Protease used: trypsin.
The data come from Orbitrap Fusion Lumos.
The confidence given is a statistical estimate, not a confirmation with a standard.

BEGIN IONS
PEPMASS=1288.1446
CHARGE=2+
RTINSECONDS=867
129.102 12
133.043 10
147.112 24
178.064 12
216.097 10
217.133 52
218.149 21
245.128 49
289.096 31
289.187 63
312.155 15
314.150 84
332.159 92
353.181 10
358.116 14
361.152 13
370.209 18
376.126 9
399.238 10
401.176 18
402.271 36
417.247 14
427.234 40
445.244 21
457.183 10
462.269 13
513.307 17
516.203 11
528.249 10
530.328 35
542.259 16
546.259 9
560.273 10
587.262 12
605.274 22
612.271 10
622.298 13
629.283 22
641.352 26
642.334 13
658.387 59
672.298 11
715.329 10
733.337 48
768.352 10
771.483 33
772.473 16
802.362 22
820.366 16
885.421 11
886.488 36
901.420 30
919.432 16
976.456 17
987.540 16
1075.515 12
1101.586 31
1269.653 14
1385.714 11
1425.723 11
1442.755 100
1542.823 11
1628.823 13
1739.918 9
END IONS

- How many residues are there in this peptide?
  It contains 24 residues.

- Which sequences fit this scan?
  DVPFSLC(+57.02)QSVGVGQNTDIQQIAAK
Est. probability: 0.99

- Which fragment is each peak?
  y1-H2O+ at 129.102; imm C(cam) at 133.043; y1+ at 147.112; y2+ at 218.149; y3+ at 289.187; b3+ at 312.155; internal-PFS-H2O at 314.150; internal-PFS at 332.159; internal-C(+57.02)QS-H2O at 358.116; internal-SLC(+57.02) at 361.152; internal-IQQ at 370.209; internal-C(+57.02)QS at 376.126; internal-GQNT at 401.176; y4+ at 402.271; internal-PFSL at 445.244; y5-NH3+ at 513.307; b5-H2O+ at 528.249; y5+ at 530.328; b5+ at 546.259; internal-PFSLC(+57.02) at 605.274; y6-NH3+ at 641.352; y6+ at 658.387; internal-PFSLC(+57.02)Q at 733.337; y8+ at 886.488; y9+ at 987.540; y10+ at 1101.586; y12-NH3+ at 1269.653; y14-NH3+ at 1425.723; y14+ at 1442.755

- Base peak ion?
  The annotation at m/z 1442.755 is y14+, which stands for the last 14 residues (GVGQNTDIQQIAAK), charge 1+.

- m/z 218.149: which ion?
  The annotation at m/z 218.149 is y2+, which stands for the last 2 residues (AK), charge 1+.

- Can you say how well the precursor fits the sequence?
  Referenced to the computed m/z of 1288.1447, the error is -0.1 ppm.